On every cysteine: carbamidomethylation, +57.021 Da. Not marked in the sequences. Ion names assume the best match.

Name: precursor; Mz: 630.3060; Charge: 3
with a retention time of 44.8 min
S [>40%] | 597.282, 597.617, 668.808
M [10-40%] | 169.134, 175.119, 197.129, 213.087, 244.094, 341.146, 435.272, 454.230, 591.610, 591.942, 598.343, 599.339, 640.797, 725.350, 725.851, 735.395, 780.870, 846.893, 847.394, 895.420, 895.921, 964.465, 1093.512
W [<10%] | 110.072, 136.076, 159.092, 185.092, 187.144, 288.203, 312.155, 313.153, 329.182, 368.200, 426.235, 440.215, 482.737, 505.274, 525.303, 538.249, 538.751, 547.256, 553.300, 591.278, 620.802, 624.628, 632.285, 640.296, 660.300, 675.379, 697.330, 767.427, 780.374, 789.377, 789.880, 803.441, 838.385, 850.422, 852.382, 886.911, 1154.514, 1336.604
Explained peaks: {"y1 +R": 175.119, "y2 +L": 288.203, "y3 +F": 435.272, "y5 +HY": 735.395, "y5²⁺": 368.200, "y6 +D": 850.422, "y7 +N": 964.465, "y7²⁺": 482.737, "y8 +E": 1093.512, "y8²⁺": 547.256, "y9²⁺ +W": 640.296, "y10 +G": 1336.604, "y10²⁺": 668.808, "y11²⁺ +L": 725.350, "y12²⁺ +Q": 789.377, "y13²⁺ +D": 846.893, "y14²⁺ +P": 895.420, "y14³⁺": 597.282, "b2 +VP": 197.129, "b3 +D": 312.155, "b4 +Q": 440.215, "b5 +L": 553.300, "b10": 1154.514, "y8-H2O²⁺": 538.249, "y10-NH3²⁺": 660.300, "y12-H2O²⁺": 780.374, "y12-NH3²⁺": 780.870, "y13-NH3²⁺": 838.385, "y14-NH3²⁺": 886.911, "a2": 169.134, "a5": 525.303, "prec-NH3³⁺": 624.628, "internal-PD-CO": 185.092, "internal-PD": 213.087, "internal-DQ": 244.094, "internal-PDQ": 341.146, "internal-PDQL": 454.230, "internal-PDQLGW": 697.330, "immonium H": 110.072, "immonium Y": 136.076, "immonium W": 159.092, "y8-H2O²⁺+i": 538.751, "y14³⁺+i": 597.617, "y9²⁺+i": 640.797, "y11²⁺+i": 725.851, "y12²⁺+i": 789.880, "y13²⁺+i": 847.394, "y14²⁺+i": 895.921}
Peptide matches: {"VPDQLGWENDHYFLR": "firm"}
Mods: none
Formula: C87H121N23O25
Calculated monoisotopic mass: 1887.8904 Da
Matched intensity: 87%
Backbone bonds with an ion: 13 of 14
Neutral mass: 1887.896 Da
Residues the ladder does not order: H11-Y12

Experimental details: The sample was prepared from Homo sapiens. Fragmentation technique: HCD.